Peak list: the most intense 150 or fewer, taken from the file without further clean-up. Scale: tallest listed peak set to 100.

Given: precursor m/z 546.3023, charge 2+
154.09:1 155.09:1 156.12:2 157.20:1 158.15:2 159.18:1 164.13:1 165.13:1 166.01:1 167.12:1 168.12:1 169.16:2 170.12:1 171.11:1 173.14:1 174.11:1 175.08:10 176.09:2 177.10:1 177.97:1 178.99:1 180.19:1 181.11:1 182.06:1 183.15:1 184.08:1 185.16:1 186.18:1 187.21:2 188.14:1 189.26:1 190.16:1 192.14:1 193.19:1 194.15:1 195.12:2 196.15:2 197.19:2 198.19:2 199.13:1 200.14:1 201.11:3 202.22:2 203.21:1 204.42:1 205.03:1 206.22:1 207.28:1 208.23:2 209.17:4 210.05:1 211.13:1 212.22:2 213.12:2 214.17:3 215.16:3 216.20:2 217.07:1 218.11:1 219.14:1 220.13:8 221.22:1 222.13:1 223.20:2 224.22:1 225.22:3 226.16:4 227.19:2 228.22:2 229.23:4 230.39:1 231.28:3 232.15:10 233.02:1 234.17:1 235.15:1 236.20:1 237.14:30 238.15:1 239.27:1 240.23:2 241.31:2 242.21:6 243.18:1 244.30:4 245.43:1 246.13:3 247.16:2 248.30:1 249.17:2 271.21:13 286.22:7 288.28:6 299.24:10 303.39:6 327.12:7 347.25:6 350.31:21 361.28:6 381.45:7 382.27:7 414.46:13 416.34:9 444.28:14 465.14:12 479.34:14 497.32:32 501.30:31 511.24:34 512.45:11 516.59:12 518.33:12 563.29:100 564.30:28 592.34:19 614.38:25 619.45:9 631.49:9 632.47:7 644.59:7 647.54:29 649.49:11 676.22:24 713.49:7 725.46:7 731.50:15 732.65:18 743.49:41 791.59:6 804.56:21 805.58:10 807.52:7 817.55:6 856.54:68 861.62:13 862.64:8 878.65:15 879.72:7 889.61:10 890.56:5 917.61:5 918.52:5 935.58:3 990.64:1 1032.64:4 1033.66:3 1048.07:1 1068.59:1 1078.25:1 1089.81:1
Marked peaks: 175.08 is y1, 288.28 is y2, 416.34 is y3, 644.59 is y5, 731.50 is y6, 878.65 is y7, 214.17 is b1, 361.28 is b2, 563.29 is b4, 676.22 is b5, 804.56 is b6, 917.61 is b7, 158.15 is y1-NH3, 271.21 is y2-NH3, 713.49 is y6-H2O, 861.62 is y7-NH3, 889.61 is a7, 564.30 is b4 13C, 805.58 is b6 13C, 862.64 is y7-NH3 13C, 879.72 is y7 13C
Ranked matches: {"(cam)-RFSDIQIR": "85%"}
Elemental formula: C47H78N16O14
Error: +1.6 ppm
Intensity explained: 31%
Backbone bonds with an ion: 7 of 7
Observed mass: 1090.590 Da

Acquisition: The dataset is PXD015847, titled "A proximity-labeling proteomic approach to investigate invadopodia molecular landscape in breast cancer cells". Sample from Homo sapiens. Conditions of this sample: strain: MDA-MB-231; material: cells; extract: avidin pulldown of biotinylated proteins. Proteins were subjected to digestion with trypsin. Instrument | LTQ Orbitrap Velos. Low-resolution MS/MS; allow 0.5 m/z on fragment masses.